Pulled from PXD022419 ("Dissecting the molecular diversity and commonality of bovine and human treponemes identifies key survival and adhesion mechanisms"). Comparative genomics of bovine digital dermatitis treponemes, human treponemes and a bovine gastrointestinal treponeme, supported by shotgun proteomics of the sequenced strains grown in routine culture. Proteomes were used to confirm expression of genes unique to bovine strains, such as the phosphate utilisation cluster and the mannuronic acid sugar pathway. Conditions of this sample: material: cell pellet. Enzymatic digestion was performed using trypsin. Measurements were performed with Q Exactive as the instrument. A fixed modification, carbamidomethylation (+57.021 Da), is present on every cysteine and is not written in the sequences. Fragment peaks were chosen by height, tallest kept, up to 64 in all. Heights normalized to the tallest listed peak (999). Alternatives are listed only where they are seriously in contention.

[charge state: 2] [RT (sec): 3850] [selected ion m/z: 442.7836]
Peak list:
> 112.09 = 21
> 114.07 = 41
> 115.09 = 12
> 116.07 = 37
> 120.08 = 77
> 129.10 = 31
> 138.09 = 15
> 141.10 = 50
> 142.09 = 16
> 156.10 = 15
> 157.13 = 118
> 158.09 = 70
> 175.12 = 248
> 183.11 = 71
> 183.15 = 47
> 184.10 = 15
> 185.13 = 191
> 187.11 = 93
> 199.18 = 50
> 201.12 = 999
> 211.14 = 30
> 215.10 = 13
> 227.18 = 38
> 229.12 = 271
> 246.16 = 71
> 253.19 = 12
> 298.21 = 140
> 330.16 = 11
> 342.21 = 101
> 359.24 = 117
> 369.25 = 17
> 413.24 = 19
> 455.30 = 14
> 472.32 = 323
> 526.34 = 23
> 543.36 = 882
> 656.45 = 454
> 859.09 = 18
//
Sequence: DLIALIAR (prob. 99%)
Modifications: none
Formula: C40H73N11O11
Theoretical neutral mass: 883.5491 Da
Mass error: +4.0 ppm
Protein match: L-seryl-tRNA(Sec) selenium transferase (selA, A0AA87NTX1)
Protein positions: 300-307
Residues the ladder does not order: D1-L2
What each peak is: [(175.12, "y1"), (246.16, "y2"), (359.24, "y3"), (472.32, "y4"), (543.36, "y5"), (656.45, "y6"), (229.12, "b2"), (413.24, "b4"), (158.09, "y1-NH3"), (342.21, "y3-NH3"), (455.30, "y4-NH3"), (526.34, "y5-NH3"), (201.12, "a2"), (157.13, "int. IA-CO"), (185.13, "int. IA"), (199.18, "int. LI-CO"), (227.18, "int. LI"), (298.21, "int. LIA"), (369.25, "int. ALIA"), (112.09, "Imm-R-NH3")]